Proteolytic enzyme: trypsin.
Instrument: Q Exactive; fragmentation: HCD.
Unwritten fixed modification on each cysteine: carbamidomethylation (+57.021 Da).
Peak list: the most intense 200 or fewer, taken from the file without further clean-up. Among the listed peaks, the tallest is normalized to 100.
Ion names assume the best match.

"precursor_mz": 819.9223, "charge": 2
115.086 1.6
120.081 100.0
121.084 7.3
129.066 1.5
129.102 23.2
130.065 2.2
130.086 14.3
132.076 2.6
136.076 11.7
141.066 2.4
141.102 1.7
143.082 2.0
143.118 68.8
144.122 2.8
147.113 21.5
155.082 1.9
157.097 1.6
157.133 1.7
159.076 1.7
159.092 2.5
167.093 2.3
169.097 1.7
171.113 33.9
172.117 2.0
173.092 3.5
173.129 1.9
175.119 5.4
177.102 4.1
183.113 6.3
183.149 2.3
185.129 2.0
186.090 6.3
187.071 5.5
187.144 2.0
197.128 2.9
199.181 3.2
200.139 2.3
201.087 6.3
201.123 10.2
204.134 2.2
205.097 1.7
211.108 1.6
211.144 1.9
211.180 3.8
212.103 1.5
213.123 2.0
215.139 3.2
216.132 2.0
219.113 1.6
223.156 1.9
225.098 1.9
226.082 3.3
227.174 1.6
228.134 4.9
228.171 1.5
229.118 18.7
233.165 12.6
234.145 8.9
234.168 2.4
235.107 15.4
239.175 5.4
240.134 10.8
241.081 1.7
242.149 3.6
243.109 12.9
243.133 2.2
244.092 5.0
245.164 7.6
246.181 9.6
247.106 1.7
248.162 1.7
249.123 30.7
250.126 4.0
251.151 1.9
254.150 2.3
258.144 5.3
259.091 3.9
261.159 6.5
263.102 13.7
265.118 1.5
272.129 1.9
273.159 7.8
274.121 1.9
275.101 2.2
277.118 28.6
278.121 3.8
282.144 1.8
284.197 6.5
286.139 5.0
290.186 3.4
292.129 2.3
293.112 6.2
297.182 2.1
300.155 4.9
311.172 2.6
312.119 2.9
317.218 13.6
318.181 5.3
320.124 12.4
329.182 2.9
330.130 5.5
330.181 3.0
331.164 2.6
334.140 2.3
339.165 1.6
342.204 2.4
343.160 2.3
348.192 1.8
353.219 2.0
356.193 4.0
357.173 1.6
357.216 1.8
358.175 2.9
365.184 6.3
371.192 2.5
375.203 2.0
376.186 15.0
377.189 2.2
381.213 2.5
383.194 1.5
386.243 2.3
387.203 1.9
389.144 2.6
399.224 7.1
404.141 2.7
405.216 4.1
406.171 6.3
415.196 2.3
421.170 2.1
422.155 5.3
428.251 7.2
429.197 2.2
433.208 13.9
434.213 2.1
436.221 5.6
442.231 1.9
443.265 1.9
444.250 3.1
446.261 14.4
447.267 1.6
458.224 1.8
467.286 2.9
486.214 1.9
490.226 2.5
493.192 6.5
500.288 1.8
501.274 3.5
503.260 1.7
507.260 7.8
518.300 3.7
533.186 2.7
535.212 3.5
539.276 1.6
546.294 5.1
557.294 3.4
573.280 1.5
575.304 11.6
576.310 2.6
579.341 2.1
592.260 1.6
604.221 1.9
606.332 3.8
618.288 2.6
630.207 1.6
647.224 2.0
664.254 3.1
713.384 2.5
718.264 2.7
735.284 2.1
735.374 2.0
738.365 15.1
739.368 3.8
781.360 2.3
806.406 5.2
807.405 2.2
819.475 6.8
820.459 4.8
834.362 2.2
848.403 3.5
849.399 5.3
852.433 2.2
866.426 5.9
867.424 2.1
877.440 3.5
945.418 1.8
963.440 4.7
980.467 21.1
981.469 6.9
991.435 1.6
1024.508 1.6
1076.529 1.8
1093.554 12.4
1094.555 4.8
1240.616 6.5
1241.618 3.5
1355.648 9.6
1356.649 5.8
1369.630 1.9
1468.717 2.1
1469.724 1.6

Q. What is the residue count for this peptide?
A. The peptide has 14 residues.

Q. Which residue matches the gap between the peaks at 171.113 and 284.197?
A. The step is 113.084; leucine or isoleucine (L/I) has residue mass 113.084 and matches it.

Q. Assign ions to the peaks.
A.
- imm(F), 120.081
- a2, 143.118
- b2, 171.113
- y1-H2O, 129.102
- y1, 147.113
- y8, 980.467
- internal ID, 229.118
- internal DF-CO, 235.107
- y6, 738.365
- internal IDF, 376.186
- y4, 446.261
- y1-NH3, 130.086
- internal DF, 263.102
- y3, 317.218
- internal NQ, 243.109
- internal FL-CO, 233.165
- y9, 1093.554
- imm(Y), 136.076
- y5, 575.304
- internal ID-CO, 201.123
- y11, 1355.648
- y2, 246.181
- imm(F) isotope, 121.084
- y4-H2O, 428.251
- b4, 399.224
- y8 isotope, 981.469
- internal YEEA, 493.192
- y10, 1240.616
- internal FL, 261.159
- b3, 284.197
- internal NQY, 406.171
- internal EA, 201.087
- internal YE, 293.112
- y7, 866.426
- y11 isotope, 1356.649
- internal EEA, 330.130
- internal YEE, 422.155
- y7-NH3, 849.399
- b5, 546.294
- internal LN, 228.134
- internal EAV, 300.155
- y9 isotope, 1094.555
- y8-NH3, 963.440
- internal LNQ, 356.193
- internal EE, 259.091
- y6 isotope, 739.368
- a5, 518.300
- internal EA-CO, 173.092
- y10 isotope, 1241.618
- internal NQYE, 535.212
- y5-H2O, 557.294
- internal II-CO, 199.181
- internal EEA-H2O, 312.119
- a2 isotope, 144.122
- y5 isotope, 576.310
- b4-H2O, 381.213
- internal DFLN, 490.226
- internal IID, 342.204
- internal FL-CO isotope, 234.168
- internal QY, 292.129
- internal LN-CO, 200.139
- internal EEAV, 429.197
- internal YE-H2O, 275.101
- internal IDF isotope, 377.189
- internal QYE, 421.170
- y7 isotope, 867.424
- internal FLN, 375.203
- b2 isotope, 172.117
- y9-NH3, 1076.529
- internal EAV-H2O, 282.144
- internal FLNQ, 503.260
- internal EE-H2O, 241.081
- internal II, 227.174
- y4 isotope, 447.267
- y2-H2O, 228.171
- internal YE-CO, 265.118

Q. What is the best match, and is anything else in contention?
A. GIIDFLNQYEEAVK, probability 99%

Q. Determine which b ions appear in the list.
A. b2, b3, b4 and b5.

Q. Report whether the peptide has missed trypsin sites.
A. Count: 0.